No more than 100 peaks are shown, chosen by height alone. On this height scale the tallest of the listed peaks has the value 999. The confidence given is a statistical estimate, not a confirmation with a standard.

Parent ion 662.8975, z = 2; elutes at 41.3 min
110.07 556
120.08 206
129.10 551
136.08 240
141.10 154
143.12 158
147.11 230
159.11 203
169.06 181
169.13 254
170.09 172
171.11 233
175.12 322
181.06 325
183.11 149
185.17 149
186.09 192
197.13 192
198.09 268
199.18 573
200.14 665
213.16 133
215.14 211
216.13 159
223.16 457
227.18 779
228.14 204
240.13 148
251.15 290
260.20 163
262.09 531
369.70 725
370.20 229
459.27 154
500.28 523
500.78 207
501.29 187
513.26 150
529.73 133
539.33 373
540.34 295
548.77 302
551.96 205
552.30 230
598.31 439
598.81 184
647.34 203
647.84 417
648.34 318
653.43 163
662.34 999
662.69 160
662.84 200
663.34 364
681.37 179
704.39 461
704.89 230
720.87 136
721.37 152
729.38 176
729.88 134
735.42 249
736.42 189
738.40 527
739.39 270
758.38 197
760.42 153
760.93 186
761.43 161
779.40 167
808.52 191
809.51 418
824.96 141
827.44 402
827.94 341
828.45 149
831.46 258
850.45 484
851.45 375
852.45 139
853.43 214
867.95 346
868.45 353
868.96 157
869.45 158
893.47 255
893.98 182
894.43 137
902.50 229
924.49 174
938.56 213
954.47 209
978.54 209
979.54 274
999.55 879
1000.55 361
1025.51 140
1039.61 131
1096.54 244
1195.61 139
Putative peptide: LIVPAALSENAVK
Assignment confidence: confident, 99%
Modified residues: none
Elemental formula: C60H105N15O18
Monoisotopic mass: 1323.7762 Da
Mass error: +3.2 ppm
Matched intensity: 19%
Cleavages seen: 7 of 12
Precursor neutral mass: 1323.780 Da
Peak identities: y(1) at 147.11, y(6) at 647.34, y(7) at 760.42, y(8) at 831.46, y(9) at 902.50, y(10) at 999.55, y(10)++ at 500.28, b(2) at 227.18, y(1)-H2O at 129.10, a(2) at 199.18, y(10)++ 13C at 500.78, y(10)++ 13C2 at 501.29, y(10) 13C at 1000.55
Likely co-fragmented peptide: HIEINGDNLKDYLGVQR, 3+, precursor 662.02. Ions: y(1) at 175.12, b(2) at 251.15, y(4) at 459.27, y(6) at 735.42, y(7) at 850.45, y(8) at 978.54

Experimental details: Digestion was done with trypsin. Run on Orbitrap Fusion Lumos, fragmented with HCD.